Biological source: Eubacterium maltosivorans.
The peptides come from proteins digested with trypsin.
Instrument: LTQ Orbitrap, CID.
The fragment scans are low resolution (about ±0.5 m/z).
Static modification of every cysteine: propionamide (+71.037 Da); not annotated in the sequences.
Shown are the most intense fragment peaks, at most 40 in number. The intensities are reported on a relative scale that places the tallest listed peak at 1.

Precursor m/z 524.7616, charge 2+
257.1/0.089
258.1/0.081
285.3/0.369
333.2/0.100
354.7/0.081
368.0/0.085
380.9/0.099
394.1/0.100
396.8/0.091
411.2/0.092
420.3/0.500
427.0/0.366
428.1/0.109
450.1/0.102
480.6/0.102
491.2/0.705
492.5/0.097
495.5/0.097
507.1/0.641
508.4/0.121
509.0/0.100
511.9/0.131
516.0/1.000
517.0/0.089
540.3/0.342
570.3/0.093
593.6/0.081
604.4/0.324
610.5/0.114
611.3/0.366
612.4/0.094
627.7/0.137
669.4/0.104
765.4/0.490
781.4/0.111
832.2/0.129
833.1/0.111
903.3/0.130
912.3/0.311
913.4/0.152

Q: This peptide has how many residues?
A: It has 10 residues.

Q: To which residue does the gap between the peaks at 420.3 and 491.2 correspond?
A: The gap amounts to 70.9; the matching residue is alanine (A) at residue mass 71.0.

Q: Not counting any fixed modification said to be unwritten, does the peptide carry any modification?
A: No modification to report.

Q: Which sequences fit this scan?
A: ESLDLASGEK
Confidence: 99%
Close rivals: none in contention

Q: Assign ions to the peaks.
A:
333.2,y3
420.3,y4
491.2,y5
516.0,precursor-H2O++
540.3,b5-H2O
604.4,y6
611.3,b6-H2O
612.4,b6-H2O 13C
832.2,y8

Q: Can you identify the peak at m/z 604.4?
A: The m/z 604.4 peak is y6, meaning the last 6 residues (LASGEK), charge 1+.

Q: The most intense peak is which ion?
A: The peak at m/z 516.0 comes from precursor-H2O++, that is, the whole peptide after loss of water.

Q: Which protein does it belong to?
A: Phosphoglucomutase (CPZ25_010905, A0A4P9C8Q9), residues 495 to 504.

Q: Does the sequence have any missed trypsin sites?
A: None.